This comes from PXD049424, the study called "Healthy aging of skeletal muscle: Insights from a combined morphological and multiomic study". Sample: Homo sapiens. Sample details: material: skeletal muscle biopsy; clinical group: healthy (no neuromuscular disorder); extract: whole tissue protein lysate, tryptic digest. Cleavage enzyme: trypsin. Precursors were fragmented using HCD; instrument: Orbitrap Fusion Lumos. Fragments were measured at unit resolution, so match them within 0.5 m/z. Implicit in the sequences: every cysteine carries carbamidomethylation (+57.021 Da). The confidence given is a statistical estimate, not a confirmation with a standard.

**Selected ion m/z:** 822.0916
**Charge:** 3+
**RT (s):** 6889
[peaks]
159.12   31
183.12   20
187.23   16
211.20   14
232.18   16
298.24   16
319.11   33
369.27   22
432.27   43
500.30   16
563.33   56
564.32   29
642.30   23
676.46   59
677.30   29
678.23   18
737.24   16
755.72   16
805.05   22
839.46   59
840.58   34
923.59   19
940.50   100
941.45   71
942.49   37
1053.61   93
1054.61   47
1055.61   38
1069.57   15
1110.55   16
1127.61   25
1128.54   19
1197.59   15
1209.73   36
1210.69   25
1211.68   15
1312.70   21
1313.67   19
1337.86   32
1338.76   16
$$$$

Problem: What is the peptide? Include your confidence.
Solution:
- GEPIGSATDIWGAGVLTYIMLSGR [99%]

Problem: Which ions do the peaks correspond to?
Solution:
940.50  y8
1053.61  y9
839.46  y7
676.46  y6
563.33  y5
1054.61  y9 isotope
432.27  y4
1209.73  y11
840.58  y7 isotope
319.11  y3
1337.86  y13
159.12  immonium W
677.30  y6 isotope
1127.61  b11
1210.69  y11 isotope
369.27  a4
1312.70  b14
1313.67  b14 isotope
1128.54  b11 isotope
923.59  y8-NH3 or b10-H2O
1110.55  b11-NH3
232.18  y2
1338.76  y13 isotope
187.23  b2